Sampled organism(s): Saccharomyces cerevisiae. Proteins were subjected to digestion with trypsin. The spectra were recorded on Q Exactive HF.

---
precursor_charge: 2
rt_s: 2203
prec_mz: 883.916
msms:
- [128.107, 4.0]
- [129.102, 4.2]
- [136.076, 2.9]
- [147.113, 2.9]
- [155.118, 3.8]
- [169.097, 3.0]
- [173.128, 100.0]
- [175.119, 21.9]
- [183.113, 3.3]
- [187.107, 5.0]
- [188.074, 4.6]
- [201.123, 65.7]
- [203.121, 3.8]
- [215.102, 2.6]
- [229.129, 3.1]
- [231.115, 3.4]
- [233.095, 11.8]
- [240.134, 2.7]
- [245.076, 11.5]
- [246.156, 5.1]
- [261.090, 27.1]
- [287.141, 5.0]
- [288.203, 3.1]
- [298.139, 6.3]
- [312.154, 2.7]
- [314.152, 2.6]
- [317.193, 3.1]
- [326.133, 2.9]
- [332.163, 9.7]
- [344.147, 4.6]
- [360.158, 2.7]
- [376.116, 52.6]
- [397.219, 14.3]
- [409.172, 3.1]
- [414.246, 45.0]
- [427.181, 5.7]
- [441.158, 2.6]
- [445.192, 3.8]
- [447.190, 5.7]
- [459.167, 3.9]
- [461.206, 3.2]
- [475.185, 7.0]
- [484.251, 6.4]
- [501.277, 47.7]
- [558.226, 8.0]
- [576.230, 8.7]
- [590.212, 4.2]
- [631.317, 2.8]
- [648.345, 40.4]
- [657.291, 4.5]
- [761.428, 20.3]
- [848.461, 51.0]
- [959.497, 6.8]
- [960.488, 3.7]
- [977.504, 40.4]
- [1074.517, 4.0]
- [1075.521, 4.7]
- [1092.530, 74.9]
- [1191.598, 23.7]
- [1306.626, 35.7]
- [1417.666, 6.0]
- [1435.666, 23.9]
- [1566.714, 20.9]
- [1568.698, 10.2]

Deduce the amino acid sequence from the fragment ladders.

The precursor has m/z 883.916 and charge 2+, which gives a neutral mass of 1765.817 Da.

Stepping through the y ions from the C-terminus, beginning from water plus a proton (19.018):
y1 175.119: +156.101 = R
y2 246.156: +71.037 = A
y3 317.193: +71.037 = A
y4 414.246: +97.053 = P
y5 501.277: +87.031 = S
y6 648.345: +147.068 = F
y7 761.428: +113.083 = L/I
y8 848.461: +87.033 = S
y9 977.504: +129.043 = E
y10 1092.530: +115.026 = D
y11 1191.598: +99.068 = V
y12 1306.626: +115.028 = D
y13 1435.666: +129.040 = E
y14 1566.714: +131.048 = M
Step from the last y ion to MH+: 200.11 = a gap that fits L/I + S, or T + V (order open)

Reading from the N-terminal end, the b series starts at a proton (1.007):
b2 201.123: +200.116 = a gap that fits L/I + S, or T + V (order open)
b3 332.163: +131.040 = M
b4 461.206: +129.043 = E
b5 576.230: +115.024 = D

So far the sequence reads {200.116}MEDVDESLFSPAAR, with masses in place of the unread parts. Leu and Ile weigh the same, so both are written L.

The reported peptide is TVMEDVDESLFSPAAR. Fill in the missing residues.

Gap 200.116 -> TV (200.116)
Peptide mass: 1765.819 Da (calculated).

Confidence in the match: almost certain, 99%
Peaks accounted for:
ion	m/z
y1	175.119
y2	246.156
y3	317.193
y4	414.246
y5	501.277
y6	648.345
y7	761.428
y8	848.461
y9	977.504
y10	1092.530
y11	1191.598
y12	1306.626
y13	1435.666
y14	1566.714
b2	201.123
b3	332.163
b4	461.206
b5	576.230
y2-NH3	229.129
y4-NH3	397.219
y5-NH3	484.251
y6-NH3	631.317
y9-H2O	959.497
y10-H2O	1074.517
y13-H2O	1417.666
b2-H2O	183.113
b3-H2O	314.152
b5-H2O	558.226
b6-H2O	657.291
a2	173.128
internal PA	169.097
internal DV-CO	187.107
internal VM-CO	203.121
internal DV	215.102
internal VM	231.115
internal ME-CO	233.095
internal PAA	240.134
internal ED	245.076
internal ME	261.090
internal EDV-H2O	326.133
internal EDV	344.147
internal VME	360.158
internal MED	376.116
internal DESL	445.192
internal VMED	475.185
y10-H2O isotope	1075.521